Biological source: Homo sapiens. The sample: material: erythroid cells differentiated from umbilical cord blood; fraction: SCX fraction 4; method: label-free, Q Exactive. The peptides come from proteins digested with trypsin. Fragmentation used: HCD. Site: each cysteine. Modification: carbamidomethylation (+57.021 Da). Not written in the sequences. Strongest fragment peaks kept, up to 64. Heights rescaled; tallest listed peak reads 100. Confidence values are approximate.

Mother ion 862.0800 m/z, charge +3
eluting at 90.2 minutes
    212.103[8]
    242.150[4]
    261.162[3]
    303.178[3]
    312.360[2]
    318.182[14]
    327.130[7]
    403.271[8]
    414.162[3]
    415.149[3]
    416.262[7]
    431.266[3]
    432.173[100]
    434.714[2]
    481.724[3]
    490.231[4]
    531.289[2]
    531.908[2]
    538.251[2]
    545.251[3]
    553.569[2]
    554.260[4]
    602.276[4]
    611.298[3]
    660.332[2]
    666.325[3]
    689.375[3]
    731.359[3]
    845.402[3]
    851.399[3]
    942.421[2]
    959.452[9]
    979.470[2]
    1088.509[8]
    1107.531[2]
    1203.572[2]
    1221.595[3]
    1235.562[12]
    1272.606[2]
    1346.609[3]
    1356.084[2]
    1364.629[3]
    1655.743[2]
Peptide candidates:
* GTQLHEANQQLQFENNAEDLQR isolated at M+1	0.90
Mods: none; Intensity explained: 30%; Bond coverage: 13 of 21; Organism: Homo sapiens; Measured neutral mass: 2583.218 Da (M+1 peak); Residues the ladder does not order: G1-E6, A7-N8, L11-Q12, Q21-R22
Fragment annotation: 303.178 = y2 +QR, 416.262 = y3 +L, 531.289 = y4 +D, 660.332 = y5 +E, 731.359 = y6 +A, 845.402 = y7 +N, 959.452 = y8 +N, 1088.509 = y9 +E, 1235.562 = y10 +F, 666.325 = b6, 851.399 = b8 +AN, 979.470 = b9 +Q, 490.231 = b9^2, 1107.531 = b10 +Q, 554.260 = b10^2, 942.421 = y8-17, 1346.609 = y11-17, 481.724 = b9-17^2, 545.251 = b10-18^2, 1203.572 = b11-17